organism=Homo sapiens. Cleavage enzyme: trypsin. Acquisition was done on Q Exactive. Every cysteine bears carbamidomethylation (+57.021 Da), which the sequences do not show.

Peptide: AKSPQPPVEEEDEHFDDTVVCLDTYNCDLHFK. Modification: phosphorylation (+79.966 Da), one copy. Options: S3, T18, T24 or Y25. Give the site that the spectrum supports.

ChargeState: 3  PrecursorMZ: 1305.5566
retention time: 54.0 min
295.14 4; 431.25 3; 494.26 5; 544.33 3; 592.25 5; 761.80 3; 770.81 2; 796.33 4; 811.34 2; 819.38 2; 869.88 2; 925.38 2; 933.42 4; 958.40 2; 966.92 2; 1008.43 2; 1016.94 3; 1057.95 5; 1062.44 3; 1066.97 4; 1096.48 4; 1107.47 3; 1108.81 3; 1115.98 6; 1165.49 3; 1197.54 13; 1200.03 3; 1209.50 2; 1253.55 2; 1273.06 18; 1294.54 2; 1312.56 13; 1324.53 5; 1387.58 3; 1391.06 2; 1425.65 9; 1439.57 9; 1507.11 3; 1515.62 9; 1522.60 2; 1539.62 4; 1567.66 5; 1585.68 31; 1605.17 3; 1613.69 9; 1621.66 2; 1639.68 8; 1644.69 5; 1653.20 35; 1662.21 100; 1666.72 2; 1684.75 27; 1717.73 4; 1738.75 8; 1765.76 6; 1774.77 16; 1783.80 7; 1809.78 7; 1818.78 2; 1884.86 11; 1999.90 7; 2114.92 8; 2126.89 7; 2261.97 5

Answer: S3 (AKS(ph)PQPPVEEEDEHFDDTVVCLDTYNCDLHFK). The evidence from y27^2 at 1662.21, y29^2 at 1774.77 and y15 at 1884.86 fits S3 and not T18. S3 accounts for y12 at 1585.68, y27^2 at 1662.21 and y13 at 1684.75, which T24 cannot do. S3, not Y25, is consistent with y12 at 1585.68, y27^2 at 1662.21 and y13 at 1684.75.

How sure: 0.99
Peaks accounted for:
1662.21  y27^2
1653.20  y27-H2O^2
1585.68  y12
1684.75  y13
1774.77  y29^2
1312.56  y10
1197.54  y9
1884.86  y15
1515.62  y24^2
1613.69  y26^2
1425.65  y11
2114.92  y17
1999.90  y16
1783.80  y14
1765.76  y29-H2O^2
2261.97  y18
592.25  b5
1567.66  y12-H2O
1057.95  y17^2
1096.48  y8
1717.73  y28-NH3^2
933.42  y7
1066.97  b19-H3PO4^2
1539.62  b26-H2O^2
1165.49  b20^2
544.33  y4
1507.11  y24-NH3^2
1605.17  y26-NH3^2
1200.03  y19^2
1387.58  b12
966.92  b17-H3PO4^2
1666.72  y13-H2O
1294.54  y10-H2O
819.38  y6
958.40  b16^2